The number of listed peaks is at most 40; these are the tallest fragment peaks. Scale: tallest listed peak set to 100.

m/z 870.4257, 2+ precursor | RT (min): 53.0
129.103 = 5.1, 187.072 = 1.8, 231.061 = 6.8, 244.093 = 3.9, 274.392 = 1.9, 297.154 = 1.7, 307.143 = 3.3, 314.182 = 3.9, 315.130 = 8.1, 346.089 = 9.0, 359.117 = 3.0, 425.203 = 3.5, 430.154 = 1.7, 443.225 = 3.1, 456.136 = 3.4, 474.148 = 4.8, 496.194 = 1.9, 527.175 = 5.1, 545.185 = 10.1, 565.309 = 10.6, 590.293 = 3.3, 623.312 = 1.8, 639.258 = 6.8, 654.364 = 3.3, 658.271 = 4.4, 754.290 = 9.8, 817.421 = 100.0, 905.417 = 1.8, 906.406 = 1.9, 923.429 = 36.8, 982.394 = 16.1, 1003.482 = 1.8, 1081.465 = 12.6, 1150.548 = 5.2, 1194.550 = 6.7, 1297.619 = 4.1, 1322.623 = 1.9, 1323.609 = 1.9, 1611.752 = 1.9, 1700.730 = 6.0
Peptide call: KGQEFFADPPRVDAY [0.99]
Modified residues: none; Elemental formula: C80H114N20O24; Theoretical neutral mass: 1738.8315 Da; Mass error: +3.1 ppm; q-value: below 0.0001; Protein: GH23780p (ND-15, Q7K1C0); Protein positions: 87-101; Organism: Drosophila melanogaster; Precursor neutral mass: 1738.837 Da; Order not fixed by the main ion series: G2-Q3, A7-D8, R11-Y15
Marked peaks: 187.072 int AD | 297.154 b(3)-NH3 | 314.182 b(3) | 315.130 int GQE | 443.225 b(4) | 565.309 int PPRVD | 590.293 b(5) | 623.312 y(5) | 817.421 y(7) | 905.417 b(8)-H2O | 906.406 b(8)-NH3 | 923.429 b(8) | 1003.482 y(9) | 1150.548 y(10) | 1297.619 y(11) | 1611.752 y(14)

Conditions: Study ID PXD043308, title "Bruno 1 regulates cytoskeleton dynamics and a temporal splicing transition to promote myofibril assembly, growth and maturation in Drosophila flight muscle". The sample was obtained from Drosophila melanogaster. Recorded for this sample: material: flight muscle. The peptides come from proteins digested with trypsin. The measurements used Q Exactive HF as the mass spectrometer and HCD for fragmentation.